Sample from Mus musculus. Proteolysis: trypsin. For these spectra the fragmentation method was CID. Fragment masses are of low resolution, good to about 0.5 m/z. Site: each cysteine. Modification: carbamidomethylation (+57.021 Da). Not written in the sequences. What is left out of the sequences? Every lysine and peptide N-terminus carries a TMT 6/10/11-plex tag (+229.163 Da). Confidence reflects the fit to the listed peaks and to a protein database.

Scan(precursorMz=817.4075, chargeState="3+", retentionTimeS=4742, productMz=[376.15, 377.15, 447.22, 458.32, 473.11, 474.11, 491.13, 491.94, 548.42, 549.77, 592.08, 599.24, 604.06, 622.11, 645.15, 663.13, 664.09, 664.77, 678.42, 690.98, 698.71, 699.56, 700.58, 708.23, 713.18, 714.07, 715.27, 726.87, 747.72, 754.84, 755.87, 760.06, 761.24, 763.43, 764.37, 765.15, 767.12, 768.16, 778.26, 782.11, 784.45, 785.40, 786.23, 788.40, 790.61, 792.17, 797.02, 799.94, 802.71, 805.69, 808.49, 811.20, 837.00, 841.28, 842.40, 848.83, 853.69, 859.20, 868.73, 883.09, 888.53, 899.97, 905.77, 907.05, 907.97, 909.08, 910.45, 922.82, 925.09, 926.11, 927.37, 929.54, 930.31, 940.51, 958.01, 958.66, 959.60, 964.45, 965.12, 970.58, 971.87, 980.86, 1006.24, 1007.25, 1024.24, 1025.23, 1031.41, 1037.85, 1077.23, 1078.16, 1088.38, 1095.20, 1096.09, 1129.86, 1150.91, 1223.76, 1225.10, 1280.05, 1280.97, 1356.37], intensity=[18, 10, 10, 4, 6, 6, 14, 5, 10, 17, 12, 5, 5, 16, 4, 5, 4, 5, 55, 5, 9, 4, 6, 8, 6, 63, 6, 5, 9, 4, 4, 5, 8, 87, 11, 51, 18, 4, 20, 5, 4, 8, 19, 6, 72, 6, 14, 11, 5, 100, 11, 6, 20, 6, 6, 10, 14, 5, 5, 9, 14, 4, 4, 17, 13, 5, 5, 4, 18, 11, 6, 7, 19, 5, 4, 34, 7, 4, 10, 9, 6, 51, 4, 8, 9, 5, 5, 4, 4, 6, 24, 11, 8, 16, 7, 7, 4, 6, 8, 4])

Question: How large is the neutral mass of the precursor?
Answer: Computed: 2449.201 Da. Method: (m/z − 1.00728) × 3.

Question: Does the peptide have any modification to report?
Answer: The answer is no.

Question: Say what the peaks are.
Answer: 805.69 (y15++), 763.43 (b12++), 714.07 (b11++), 678.42 (b10++), 980.86 (b16++), 1088.38 (b18++), 837.00 (b13++), 778.26 (y7), 930.31 (b15++), 491.13 (y4), 592.08 (y5), 548.42 (y10++), 1024.24 (y9), 841.28 (b5), 473.11 (y4-H2O), 663.13 (y6), 1025.23 (y9 M+1), 491.94 (y4 M+1)

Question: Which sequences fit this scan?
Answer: AYFTEESGQIAVFDATNTTR, 0.99

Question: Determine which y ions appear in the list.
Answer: y4, y5, y6, y7, y9, y10 and y15.